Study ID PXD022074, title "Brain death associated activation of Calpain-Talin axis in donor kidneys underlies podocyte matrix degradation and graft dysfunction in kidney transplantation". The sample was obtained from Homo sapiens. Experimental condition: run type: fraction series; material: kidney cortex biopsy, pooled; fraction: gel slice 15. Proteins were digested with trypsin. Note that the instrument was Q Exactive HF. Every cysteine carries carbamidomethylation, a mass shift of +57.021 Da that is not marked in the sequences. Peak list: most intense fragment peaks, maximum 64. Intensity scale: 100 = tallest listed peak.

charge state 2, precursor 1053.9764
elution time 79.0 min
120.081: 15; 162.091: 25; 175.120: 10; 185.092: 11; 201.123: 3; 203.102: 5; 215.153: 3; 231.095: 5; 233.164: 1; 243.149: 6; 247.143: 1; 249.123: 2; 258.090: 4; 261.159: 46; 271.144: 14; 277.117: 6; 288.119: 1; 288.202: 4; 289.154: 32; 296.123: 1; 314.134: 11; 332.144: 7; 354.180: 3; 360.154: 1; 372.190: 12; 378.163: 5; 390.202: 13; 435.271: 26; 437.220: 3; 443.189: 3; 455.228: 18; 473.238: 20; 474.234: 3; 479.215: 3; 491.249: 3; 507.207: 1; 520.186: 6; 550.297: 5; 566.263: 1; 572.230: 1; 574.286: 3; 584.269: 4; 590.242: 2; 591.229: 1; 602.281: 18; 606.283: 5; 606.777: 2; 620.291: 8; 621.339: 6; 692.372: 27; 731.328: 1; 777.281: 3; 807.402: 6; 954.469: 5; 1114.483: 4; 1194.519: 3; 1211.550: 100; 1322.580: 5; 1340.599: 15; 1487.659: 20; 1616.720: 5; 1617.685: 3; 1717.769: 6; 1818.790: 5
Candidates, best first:
1. [Acetyl]-FVTTEFEPCFDAADFIR	85%
2. something else	15%
PTMs: acetylation on the N-terminus; Elemental formula: C97H135N21O30S; Theoretical neutral mass: 2105.9404 Da; Intensity explained: 89%; Bond coverage: 15 of 16; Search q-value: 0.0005; Protein match: Glycine amidinotransferase, mitochondrial (GATM, P50440); Residues: 244-260; Species: Homo sapiens; Precursor neutral mass: 2105.938 Da; Residues the ladder does not order: F1-V2
Ions assigned:
  1211.550 y10
  261.159 a2
  289.154 b2
  692.372 y6
  435.271 y3
  162.091 a1
  1487.659 y12
  473.238 b4-H2O
  602.281 b5-H2O
  1340.599 y11
  120.081 imm. F
  271.144 b2-H2O
  390.202 b3
  372.190 b3-H2O
  314.134 internal TTE-H2O
  185.092 internal TT-H2O
  175.120 y1
  620.291 b5
  332.144 internal TTE
  807.402 y7
  277.117 internal EF
  621.339 y5
  520.186 internal PCFD
  1717.769 y14
  231.095 internal TE
  378.163 internal TEF
  1322.580 y11-H2O
  606.283 y10²⁺
  550.297 y4
  203.102 internal TT
  1818.790 y15
  954.469 y8
  1616.720 y13
  1114.483 y9
  258.090 internal PC
  288.202 y2
  1194.519 y10-NH3
  479.215 internal TTEF
  201.123 internal VT
  491.249 b4
  249.123 internal EF-CO
  507.207 internal TEFE
  360.154 internal TEF-H2O